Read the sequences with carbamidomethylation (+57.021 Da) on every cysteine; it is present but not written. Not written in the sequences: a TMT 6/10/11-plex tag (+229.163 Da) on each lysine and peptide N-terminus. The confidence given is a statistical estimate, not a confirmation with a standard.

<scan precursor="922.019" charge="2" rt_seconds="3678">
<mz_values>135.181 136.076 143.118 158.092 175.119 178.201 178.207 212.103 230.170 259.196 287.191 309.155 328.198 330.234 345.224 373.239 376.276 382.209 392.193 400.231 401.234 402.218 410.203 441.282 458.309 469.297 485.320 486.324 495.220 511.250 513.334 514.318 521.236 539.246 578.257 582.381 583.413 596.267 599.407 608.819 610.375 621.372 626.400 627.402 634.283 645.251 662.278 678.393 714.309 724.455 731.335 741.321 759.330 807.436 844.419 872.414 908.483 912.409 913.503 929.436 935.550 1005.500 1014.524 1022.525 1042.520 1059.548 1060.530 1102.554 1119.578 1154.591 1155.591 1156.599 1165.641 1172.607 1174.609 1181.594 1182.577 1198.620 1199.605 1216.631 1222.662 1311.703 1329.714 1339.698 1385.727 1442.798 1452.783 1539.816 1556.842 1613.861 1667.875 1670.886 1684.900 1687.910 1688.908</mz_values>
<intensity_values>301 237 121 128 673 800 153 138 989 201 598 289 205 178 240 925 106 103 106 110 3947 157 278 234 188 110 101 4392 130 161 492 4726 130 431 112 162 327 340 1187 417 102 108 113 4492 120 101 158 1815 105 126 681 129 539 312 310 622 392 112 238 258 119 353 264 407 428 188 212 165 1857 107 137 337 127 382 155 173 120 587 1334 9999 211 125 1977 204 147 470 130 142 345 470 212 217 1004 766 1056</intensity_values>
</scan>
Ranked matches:
1) GNILPPNTEGYIGIR - 99%
Formula: C80[13C]4H136N21[15N]O24 | Monoisotopic mass: 1842.0202 Da | Explained intensity: 78% | Source protein: Acyl-coenzyme A synthetase ACSM1, mitochondrial (Acsm1, Q91VA0) | Location: 401-415 | Protein's organism: Mus musculus | Residues the ladder does not order: G13-I14
What each peak is:
136.076 imm(Y)
158.092 y1-NH3
175.119 y1
212.103 internal PN
230.170 intact tag
259.196 a1
287.191 b1
309.155 internal PPN
328.198 y3-NH3
345.224 y3
373.239 a2
401.234 b2
410.203 internal PPNT
441.282 y4-NH3
458.309 y4
486.324 a3
514.318 b3
539.246 internal PPNTE
596.267 internal PPNTEG
599.407 a4
608.819 y11²⁺
610.375 b4-NH3
621.372 y5
627.402 b4
662.278 internal PNTEGY
678.393 y6
724.455 b5
807.436 y7
908.483 y8
913.503 precursor-NH3²⁺
935.550 b7
1005.500 y9-NH3
1022.525 y9
1102.554 y10-NH3
1119.578 y10
1165.641 b9
1198.620 y11-H2O
1199.605 y11-NH3
1216.631 y11
1222.662 b10
1311.703 y12-H2O
1329.714 y12
1385.727 b11
1442.798 y13
1539.816 y14-NH3
1556.842 y14

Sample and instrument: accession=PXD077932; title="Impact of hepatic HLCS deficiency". The biological source of the sample is Mus musculus. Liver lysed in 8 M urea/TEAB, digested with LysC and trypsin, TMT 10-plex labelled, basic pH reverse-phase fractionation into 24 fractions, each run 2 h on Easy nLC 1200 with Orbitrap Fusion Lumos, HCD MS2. Sample conditions: run type: fraction series; material: liver; genotype: Hlcs floxed; time: 24 h fasted; tmt mix: eGFP-injected control and iCre-injected Hlcs liver knockout; fraction: 5. The peptides come from proteins digested with trypsin. Which instrument and fragmentation? Orbitrap Fusion Lumos and HCD.